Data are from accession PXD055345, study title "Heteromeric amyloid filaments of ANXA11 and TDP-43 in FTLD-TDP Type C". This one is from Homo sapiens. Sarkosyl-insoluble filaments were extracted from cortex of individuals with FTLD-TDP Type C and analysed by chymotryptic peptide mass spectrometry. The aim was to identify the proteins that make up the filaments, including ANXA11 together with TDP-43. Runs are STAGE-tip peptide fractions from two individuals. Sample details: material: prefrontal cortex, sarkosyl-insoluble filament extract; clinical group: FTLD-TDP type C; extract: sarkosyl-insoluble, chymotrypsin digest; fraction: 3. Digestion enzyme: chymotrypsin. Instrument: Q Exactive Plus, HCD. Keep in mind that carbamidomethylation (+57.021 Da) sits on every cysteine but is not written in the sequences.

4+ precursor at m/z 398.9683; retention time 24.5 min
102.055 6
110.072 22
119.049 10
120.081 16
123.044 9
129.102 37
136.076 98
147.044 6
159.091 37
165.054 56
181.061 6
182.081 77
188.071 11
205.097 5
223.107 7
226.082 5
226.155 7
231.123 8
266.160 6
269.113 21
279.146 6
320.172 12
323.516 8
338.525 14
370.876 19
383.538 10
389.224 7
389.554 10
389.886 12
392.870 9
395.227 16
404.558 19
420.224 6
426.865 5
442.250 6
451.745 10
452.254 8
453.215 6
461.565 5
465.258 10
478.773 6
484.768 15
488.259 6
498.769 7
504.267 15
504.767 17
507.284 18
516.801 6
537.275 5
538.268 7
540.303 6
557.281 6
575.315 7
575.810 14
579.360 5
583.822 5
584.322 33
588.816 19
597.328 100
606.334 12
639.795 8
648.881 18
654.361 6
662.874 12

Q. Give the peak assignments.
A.
102.055 → imm(E)
136.076 → imm(Y)
182.081 → y1
269.113 → y2
338.525 → b8+++
370.876 → b9+++
404.558 → b10+++
442.250 → b11+++
478.773 → b7++
498.769 → b8-NH3++
507.284 → b8++
597.328 → b10-H2O++
606.334 → b10++
654.361 → b11-NH3++
662.874 → b11++

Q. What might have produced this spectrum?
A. KRRRTEEGPTLSY, secure

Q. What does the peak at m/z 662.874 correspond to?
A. It is b11++ at m/z 662.874: the first 11 residues (KRRRTEEGPTL), charge 2+.